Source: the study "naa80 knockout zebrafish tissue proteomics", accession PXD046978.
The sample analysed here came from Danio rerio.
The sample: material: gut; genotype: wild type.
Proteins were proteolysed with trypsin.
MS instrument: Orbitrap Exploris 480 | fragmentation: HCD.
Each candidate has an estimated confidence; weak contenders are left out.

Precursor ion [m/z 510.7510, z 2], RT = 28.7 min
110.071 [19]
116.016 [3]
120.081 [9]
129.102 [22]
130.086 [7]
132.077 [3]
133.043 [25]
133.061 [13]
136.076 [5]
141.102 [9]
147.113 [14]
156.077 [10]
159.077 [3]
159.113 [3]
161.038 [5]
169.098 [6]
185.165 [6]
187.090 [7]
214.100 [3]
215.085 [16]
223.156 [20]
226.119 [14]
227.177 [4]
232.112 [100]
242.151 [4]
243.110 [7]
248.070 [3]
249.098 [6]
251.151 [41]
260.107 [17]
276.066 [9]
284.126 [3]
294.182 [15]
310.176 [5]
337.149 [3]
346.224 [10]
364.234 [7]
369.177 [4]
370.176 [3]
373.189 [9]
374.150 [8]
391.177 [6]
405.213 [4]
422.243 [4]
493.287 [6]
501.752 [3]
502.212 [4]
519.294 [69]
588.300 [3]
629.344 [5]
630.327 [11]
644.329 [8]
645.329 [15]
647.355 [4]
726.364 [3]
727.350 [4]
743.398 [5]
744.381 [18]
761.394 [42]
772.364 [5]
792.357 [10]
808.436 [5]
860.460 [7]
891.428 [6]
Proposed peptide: C[+57.0215]VNQPQFK, 0.99
PTMs: carbamidomethylation on C1
Chemical formula: C44H69N13O13S
Monoisotopic mass: 1019.4859 Da
Share of listed intensity explained: 54%
Bonds covered: 7 of 7
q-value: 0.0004
Protein: Elongation factor 1-gamma (eef1g, Q6PE25)
Termini: one end was not made by the enzyme
Stretches of unproven order: none
Fragment annotation:
110.071 [19] (n/a)
116.016 [3] (n/a)
120.081 [9] (imm(F))
129.102 [22] (y1-H2O)
130.086 [7] (y1-NH3)
132.077 [3] (n/a)
133.043 [25] (a1)
133.061 [13] (n/a)
136.076 [5] (n/a)
141.102 [9] (n/a)
147.113 [14] (y1)
156.077 [10] (n/a)
159.077 [3] (n/a)
159.113 [3] (n/a)
161.038 [5] (n/a)
169.098 [6] (n/a)
185.165 [6] (n/a)
187.090 [7] (n/a)
214.100 [3] (n/a)
215.085 [16] (n/a)
223.156 [20] (n/a)
226.119 [14] (internal QP)
227.177 [4] (n/a)
232.112 [100] (a2)
242.151 [4] (n/a)
243.110 [7] (internal NQ)
248.070 [3] (n/a)
249.098 [6] (n/a)
251.151 [41] (n/a)
260.107 [17] (b2)
276.066 [9] (n/a)
284.126 [3] (n/a)
294.182 [15] (y2)
310.176 [5] (n/a)
337.149 [3] (n/a)
346.224 [10] (n/a)
364.234 [7] (n/a)
369.177 [4] (n/a)
370.176 [3] (n/a)
373.189 [9] (internal PQF)
374.150 [8] (b3)
391.177 [6] (n/a)
405.213 [4] (y3-NH3)
422.243 [4] (y3)
493.287 [6] (n/a)
501.752 [3] (n/a)
502.212 [4] (b4)
519.294 [69] (y4)
588.300 [3] (n/a)
629.344 [5] (n/a)
630.327 [11] (y5-NH3)
644.329 [8] (n/a)
645.329 [15] (n/a)
647.355 [4] (y5)
726.364 [3] (n/a)
727.350 [4] (n/a)
743.398 [5] (n/a)
744.381 [18] (n/a)
761.394 [42] (y6)
772.364 [5] (n/a)
792.357 [10] (n/a)
808.436 [5] (n/a)
860.460 [7] (y7)
891.428 [6] (n/a)